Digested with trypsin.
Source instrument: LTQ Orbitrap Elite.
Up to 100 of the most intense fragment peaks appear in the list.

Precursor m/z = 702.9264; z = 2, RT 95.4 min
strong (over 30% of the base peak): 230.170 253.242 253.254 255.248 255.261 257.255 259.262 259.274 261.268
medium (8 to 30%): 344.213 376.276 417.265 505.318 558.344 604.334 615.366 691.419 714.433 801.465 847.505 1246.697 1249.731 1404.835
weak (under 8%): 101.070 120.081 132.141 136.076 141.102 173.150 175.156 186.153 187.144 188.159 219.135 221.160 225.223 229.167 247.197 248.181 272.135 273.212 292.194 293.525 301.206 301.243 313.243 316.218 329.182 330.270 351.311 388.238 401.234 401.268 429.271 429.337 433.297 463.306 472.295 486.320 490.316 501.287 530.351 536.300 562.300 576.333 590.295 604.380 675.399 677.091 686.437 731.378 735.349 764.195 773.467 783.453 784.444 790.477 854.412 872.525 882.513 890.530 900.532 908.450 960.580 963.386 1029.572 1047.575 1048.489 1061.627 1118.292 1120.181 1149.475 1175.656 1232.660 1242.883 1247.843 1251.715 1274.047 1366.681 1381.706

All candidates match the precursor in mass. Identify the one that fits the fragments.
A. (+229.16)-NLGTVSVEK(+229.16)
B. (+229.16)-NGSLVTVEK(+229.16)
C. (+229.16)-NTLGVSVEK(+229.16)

C, (+229.16)-NTLGVSVEK(+229.16). The b and y ion matches total 12 for A, 9 for B and 15 for C.

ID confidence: 99%
Peak identities: tag ion (230.170); a1 (316.218); b1 (344.213); y1 (376.276); a2 (417.265); y2 (505.318); a3 (530.351); b3 (558.344); y3 (604.380); b4 (615.366); a5 (686.437); y4 (691.419); b5 (714.433); y5-17 (773.467); b6-18 (783.453); b6-17 (784.444); y5 (790.477); b6 (801.465); y6 (847.505); b7-18 (882.513); b7 (900.532); y7 (960.580); b8 (1029.572); y8 (1061.627); p (1404.835)